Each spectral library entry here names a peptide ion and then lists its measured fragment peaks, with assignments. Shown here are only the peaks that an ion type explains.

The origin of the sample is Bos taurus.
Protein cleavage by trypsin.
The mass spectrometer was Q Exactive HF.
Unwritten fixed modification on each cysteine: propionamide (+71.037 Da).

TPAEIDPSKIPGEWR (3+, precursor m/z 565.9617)
(644.31,100%) [y5]
(322.66,26%) [y5^2]
(361.20,20%) [y2]
(627.29,19%) [b6]
(749.38,13%) [y13^2]
(535.29,12%) [y9^2]
(313.19,11%) [internal PSK]
(757.39,11%) [y6]
(171.11,11%) [a2]
(199.11,11%) [b2]
(399.19,10%) [b4]
(811.39,9%) [b8]
(547.26,8%) [y4]
(298.14,6%) [internal PAE]
(526.25,6%) [internal PAEID]
(1069.58,6%) [y9]
(426.27,5%) [internal PSKI]
(649.34,5%) [y11^2]
(169.10,5%) [internal PA]
(201.09,5%) [internal AE]
(939.48,4%) [b9]
(270.15,4%) [b3]
(173.09,4%) [internal AE-CO]
(592.80,3%) [y10^2]
(229.12,3%) [internal ID]
(141.10,3%) [internal PA-CO]
(381.18,3%) [b4-H2O]
How sure: 99%

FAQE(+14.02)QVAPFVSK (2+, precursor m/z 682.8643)
(577.33,100%) [y5]
(101.07,78%) [imm. Q]
(120.08,71%) [imm. F]
(648.37,68%) [y6]
(234.15,51%) [y2]
(747.44,44%) [y7]
(1018.56,41%) [y9]
(191.12,41%) [a2]
(347.17,39%) [b3]
(564.81,38%) [y10-H2O^2]
(219.11,37%) [b2]
(129.10,26%) [y1-H2O]
(875.50,23%) [y8]
(147.11,22%) [y1]
(333.21,22%) [y3]
(858.47,22%) [y8-NH3]
(344.20,17%) [internal PFV]
(200.10,17%) [internal AQ]
(272.12,16%) [internal QE(+14.02)]
(143.12,13%) [internal VA-CO]
(245.13,12%) [internal PF]
(415.23,11%) [internal VAPF]
(130.09,10%) [y1-NH3]
(254.11,9%) [internal QE(+14.02)-H2O]
(244.13,8%) [internal QE(+14.02)-CO]
(490.23,7%) [b4]
(1129.59,7%) [y10-NH3]
(171.11,6%) [internal VA]
How sure: 90%

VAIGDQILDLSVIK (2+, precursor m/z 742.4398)
(1200.69,100%) [y11]
(171.11,89%) [b2]
(129.10,85%) [y1-H2O]
(787.49,80%) [y7]
(143.12,56%) [a2]
(900.58,42%) [y8]
(147.11,37%) [y1]
(185.16,28%) [internal VI-CO]
(674.41,28%) [y6]
(260.20,28%) [y2]
(559.37,27%) [y5]
(446.30,27%) [y4]
(157.13,27%) [internal AI-CO]
(242.15,24%) [internal QI]
(414.20,23%) [internal IGDQ]
(1028.63,22%) [y9]
(185.13,22%) [internal AI]
(201.12,21%) [internal LS]
(286.14,19%) [internal IGD]
(1313.78,17%) [y12]
(1011.61,17%) [y9-NH3]
(130.09,17%) [y1-NH3]
(244.09,16%) [internal DQ]
(1143.65,16%) [y10]
(213.16,14%) [internal VI]
(357.17,14%) [internal DQI]
(229.12,12%) [internal LD]
How sure: 99%

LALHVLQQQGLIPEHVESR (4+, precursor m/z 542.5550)
(853.41,100%) [y7]
(427.21,82%) [y7^2]
(534.34,26%) [b5]
(262.15,22%) [y2]
(171.11,21%) [internal GL]
(314.16,20%) [y5^2]
(627.32,19%) [y5]
(242.15,18%) [internal LQ]
(647.42,18%) [b6]
(175.12,18%) [y1]
(483.75,17%) [y8^2]
(157.13,17%) [a2]
(775.47,17%) [b7]
(391.19,14%) [y3]
(490.26,13%) [y4]
(624.33,13%) [y11-NH3^2]
(227.10,12%) [internal PE]
(756.35,11%) [y6]
(350.22,10%) [internal LHV]
(966.51,10%) [y8]
(506.34,10%) [a5]
(435.27,9%) [b4]
(251.15,8%) [internal LH]
(443.76,8%) [b8-NH3^2]
(299.17,7%) [internal QGL]
(185.13,7%) [b2]
How sure: 99%

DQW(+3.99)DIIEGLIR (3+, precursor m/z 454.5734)
(587.35,100%) [y5]
(458.31,70%) [y4]
(175.12,40%) [y1]
(244.09,33%) [b2]
(549.19,23%) [b4]
(102.06,18%) [imm. E]
(288.20,17%) [y2]
(569.34,14%) [y5-H2O]
(662.27,13%) [b5]
(531.18,10%) [b4-H2O]
(434.17,8%) [b3]
(215.14,7%) [internal IE-CO]
(700.44,6%) [y6]
(243.13,6%) [internal IE]
How sure: 90%